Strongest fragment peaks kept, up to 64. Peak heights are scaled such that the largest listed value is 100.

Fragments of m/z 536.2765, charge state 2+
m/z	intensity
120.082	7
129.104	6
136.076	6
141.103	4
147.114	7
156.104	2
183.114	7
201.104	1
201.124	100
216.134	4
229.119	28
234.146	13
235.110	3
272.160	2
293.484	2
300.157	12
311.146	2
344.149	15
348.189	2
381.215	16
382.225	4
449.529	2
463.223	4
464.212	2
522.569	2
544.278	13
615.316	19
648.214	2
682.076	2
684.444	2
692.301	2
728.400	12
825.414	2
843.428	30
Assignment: DLDLAYFSK
Estimated confidence: 99%
Could also be: none
Calculated monoisotopic mass: 1070.5284 Da | Intensity explained: 88% | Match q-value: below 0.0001 | Protein: Acyl-CoA synthetase (C3Y92_09050, A0A4P6HLD0) | Location: 57-65 | Measured neutral mass: 1070.538 Da | Residues the ladder does not order: D1-L2
Assignments: 147.114 (y1) | 234.146 (y2) | 381.215 (y3) | 544.278 (y4) | 615.316 (y5) | 728.400 (y6) | 843.428 (y7) | 229.119 (b2) | 344.149 (b3) | 129.104 (y1-H2O) | 216.134 (y2-H2O) | 825.414 (y7-H2O) | 201.124 (a2) | 235.110 (internal AY) | 300.157 (internal DLA) | 463.223 (internal DLAY) | 120.082 (imm(F)) | 136.076 (imm(Y))

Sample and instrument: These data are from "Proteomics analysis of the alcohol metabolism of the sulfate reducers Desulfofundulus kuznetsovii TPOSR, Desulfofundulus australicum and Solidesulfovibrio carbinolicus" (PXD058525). Conditions of this sample: material: cells; genotype: wild type; treatment: electron donor: methanol; dose: 20 mM; medium: sulfate basal medium with cobalt and vitamin B12; time: mid-exponential phase. The proteins underwent trypsin digestion. Note that the data were acquired on Orbitrap Exploris 480 with HCD fragmentation.